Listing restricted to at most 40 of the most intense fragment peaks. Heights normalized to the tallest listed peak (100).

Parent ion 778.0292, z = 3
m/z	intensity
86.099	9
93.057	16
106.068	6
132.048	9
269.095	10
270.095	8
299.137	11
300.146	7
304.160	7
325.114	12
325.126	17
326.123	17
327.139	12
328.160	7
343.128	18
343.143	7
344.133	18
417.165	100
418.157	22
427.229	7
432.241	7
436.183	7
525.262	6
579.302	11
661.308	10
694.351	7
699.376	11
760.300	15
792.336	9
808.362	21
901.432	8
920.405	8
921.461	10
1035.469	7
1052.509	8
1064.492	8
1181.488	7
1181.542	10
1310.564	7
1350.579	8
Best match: YYVVGNVNLEEMLNDFWAR
Assignment confidence: high, 99%
Also possible: none
Modified residues: none
Molecular formula: C107H154N26O31S
Calculated mass: 2331.0994 Da
Precursor mass error: -14.4 ppm
Matched intensity: 25%
Taxon: Homo sapiens
Observed mass: 2331.066 Da
Order not shown by the fragments: G5-L9, N14-D15, W17-R19
Identified fragments:
86.099	9	L/I immonium
93.057	16	none
106.068	6	none
132.048	9	none
269.095	10	none
270.095	8	none
299.137	11	a2
300.146	7	none
304.160	7	none
325.114	12	none
325.126	17	none
326.123	17	none
327.139	12	b2
328.160	7	int(NVN)
343.128	18	none
343.143	7	none
344.133	18	none
417.165	100	none
418.157	22	none
427.229	7	none
432.241	7	y3
436.183	7	none
525.262	6	b4
579.302	11	y4
661.308	10	none
694.351	7	none
699.376	11	none
760.300	15	none
792.336	9	none
808.362	21	y6
901.432	8	none
920.405	8	none
921.461	10	y7
1035.469	7	y8-17
1052.509	8	y8
1064.492	8	none
1181.488	7	none
1181.542	10	y9
1310.564	7	y10
1350.579	8	none

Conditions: Material from Homo sapiens was analysed. Sample details: strain: 201B7 induced pluripotent stem cell line (passage 32); material: cell lysate tryptic digest. The proteins had been digested by trypsin. What were the spectra measured on? TripleTOF 5600.